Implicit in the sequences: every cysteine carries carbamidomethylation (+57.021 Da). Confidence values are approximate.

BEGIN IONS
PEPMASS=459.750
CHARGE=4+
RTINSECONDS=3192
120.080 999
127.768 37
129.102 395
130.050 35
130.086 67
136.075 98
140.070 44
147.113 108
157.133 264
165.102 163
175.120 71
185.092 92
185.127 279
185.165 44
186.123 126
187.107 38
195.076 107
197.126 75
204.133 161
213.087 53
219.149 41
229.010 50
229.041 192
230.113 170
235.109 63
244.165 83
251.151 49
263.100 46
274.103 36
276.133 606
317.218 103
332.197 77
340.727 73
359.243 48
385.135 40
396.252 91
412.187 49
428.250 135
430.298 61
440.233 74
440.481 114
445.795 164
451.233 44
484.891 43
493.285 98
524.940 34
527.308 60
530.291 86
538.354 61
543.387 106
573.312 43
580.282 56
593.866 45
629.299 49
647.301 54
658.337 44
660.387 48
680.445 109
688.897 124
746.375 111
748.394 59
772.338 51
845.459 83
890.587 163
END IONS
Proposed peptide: TQETGDEGKPLHLLIGK (prob. 99%)
Mods: none | Molecular formula: C80H134N22O27 | Calculated monoisotopic mass: 1834.9789 Da | Share of listed intensity explained: 33% | Bond coverage: 12 of 16 | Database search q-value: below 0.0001 | Protein match: A-kinase anchor protein 9 (AKAP9, Q99996) | Residues: 1174-1190 | Order not shown by the fragments: T1-Q2, D6-E7, G8-K9, P10-L11
Ion assignments:
y1 +K 147.11
y2 +G 204.13
y3 +I 317.22
y4 +L 430.30
y5 +L 543.39
y6 +H 680.45
y6²⁺ 340.73
y8 +PL 890.59
y8²⁺ 445.80
y10²⁺ +GK 538.35
y12²⁺ +DE 660.39
y13²⁺ +G 688.90
y14³⁺ +T 493.29
b2 +TQ 230.11
b12²⁺ 647.30
y1-H2O 129.10
y1-NH3 130.09
y2-H2O 186.12
y2-NH3 187.11
y11-H2O²⁺ 593.87
b2-NH3 213.09
internal TGD 274.10

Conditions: Sample: Homo sapiens. Conditions of this sample: material: frontal cortex; clinical group: Alzheimer's disease. The enzyme used for digestion was trypsin. Instrument used: Orbitrap Eclipse. Fragmentation used: HCD.